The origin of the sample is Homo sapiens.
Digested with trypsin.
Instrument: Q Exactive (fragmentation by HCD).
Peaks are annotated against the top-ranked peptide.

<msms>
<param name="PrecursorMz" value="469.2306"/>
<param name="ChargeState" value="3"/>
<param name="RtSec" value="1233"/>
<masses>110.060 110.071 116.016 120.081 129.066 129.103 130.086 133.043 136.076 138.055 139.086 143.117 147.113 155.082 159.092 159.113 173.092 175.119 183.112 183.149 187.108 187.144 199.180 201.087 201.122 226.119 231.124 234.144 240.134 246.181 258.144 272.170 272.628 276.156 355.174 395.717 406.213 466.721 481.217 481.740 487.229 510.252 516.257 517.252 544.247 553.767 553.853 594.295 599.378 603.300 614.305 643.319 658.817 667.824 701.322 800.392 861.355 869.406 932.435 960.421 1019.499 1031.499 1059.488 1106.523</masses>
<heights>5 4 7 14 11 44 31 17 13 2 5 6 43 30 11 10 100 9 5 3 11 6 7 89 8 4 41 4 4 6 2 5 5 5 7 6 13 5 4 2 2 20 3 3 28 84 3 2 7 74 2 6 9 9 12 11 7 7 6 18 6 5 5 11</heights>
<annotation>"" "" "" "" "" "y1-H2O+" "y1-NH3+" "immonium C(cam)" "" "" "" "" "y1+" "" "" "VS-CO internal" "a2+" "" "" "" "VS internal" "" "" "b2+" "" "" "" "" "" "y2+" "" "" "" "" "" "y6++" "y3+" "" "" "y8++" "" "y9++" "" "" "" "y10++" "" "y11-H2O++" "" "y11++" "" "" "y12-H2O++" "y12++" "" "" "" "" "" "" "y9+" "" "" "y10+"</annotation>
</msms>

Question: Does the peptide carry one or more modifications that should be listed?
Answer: Yes, it carries carbamidomethylation on C11.

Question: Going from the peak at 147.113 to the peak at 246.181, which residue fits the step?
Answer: The spacing comes out at 99.068. That corresponds to valine (V), residue mass 99.068.

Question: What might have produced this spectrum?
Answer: AEVSGGDRLDC[+57.0215]VK
Posterior probability: 99%

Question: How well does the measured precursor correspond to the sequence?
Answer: m/z calculated: 469.2295. Resulting error: +2.3 ppm.

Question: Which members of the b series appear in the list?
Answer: b2.

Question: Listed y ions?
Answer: y1, y2, y3, y6, y8, y9, y10, y11 and y12.

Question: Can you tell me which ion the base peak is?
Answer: The identity of the m/z 173.092 peak is a2+: the first 2 residues (AE), charge 1+, minus CO.